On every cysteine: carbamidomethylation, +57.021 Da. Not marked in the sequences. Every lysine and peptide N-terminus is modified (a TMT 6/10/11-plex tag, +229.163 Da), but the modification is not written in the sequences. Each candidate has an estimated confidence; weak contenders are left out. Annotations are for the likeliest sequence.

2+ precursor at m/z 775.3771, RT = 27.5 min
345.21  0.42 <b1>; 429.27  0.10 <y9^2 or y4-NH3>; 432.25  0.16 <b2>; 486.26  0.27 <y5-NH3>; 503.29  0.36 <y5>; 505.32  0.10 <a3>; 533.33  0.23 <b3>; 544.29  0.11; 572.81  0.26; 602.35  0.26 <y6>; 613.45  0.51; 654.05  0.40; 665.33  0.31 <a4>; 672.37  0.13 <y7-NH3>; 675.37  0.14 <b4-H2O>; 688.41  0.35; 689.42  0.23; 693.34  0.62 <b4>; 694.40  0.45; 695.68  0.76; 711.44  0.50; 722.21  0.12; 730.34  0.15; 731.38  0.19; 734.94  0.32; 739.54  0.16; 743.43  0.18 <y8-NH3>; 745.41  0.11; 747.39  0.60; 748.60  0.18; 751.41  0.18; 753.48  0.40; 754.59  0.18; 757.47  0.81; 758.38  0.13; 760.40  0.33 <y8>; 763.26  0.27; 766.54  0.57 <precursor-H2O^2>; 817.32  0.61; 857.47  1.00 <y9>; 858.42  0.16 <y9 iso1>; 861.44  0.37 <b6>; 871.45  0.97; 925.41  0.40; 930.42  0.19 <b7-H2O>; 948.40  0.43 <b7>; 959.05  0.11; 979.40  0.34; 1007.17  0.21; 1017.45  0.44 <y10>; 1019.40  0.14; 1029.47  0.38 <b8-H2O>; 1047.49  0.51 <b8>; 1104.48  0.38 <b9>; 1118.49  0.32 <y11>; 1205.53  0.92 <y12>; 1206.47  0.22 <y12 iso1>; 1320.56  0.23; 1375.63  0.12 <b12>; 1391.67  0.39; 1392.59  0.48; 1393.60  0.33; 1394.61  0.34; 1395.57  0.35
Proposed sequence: DSTCPASVGPSSR
Posterior probability: 99%
Elemental formula: C59[13C]4H105N18[15N]O24S | Calculated monoisotopic mass: 1548.7405 Da | Precursor mass error: -0.6 ppm | Share of listed intensity explained: 44% | Cleavages seen: 10 of 12 | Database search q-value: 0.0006 | Species: Mus musculus | Neutral mass: 1548.740 Da

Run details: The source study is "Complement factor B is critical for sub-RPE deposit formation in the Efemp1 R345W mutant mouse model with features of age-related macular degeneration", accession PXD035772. The sample comes from Mus musculus. The protein sample was treated with trypsin for digestion. Measured on Orbitrap Fusion Lumos (CID). Low-resolution MS/MS; allow 0.5 m/z on fragment masses.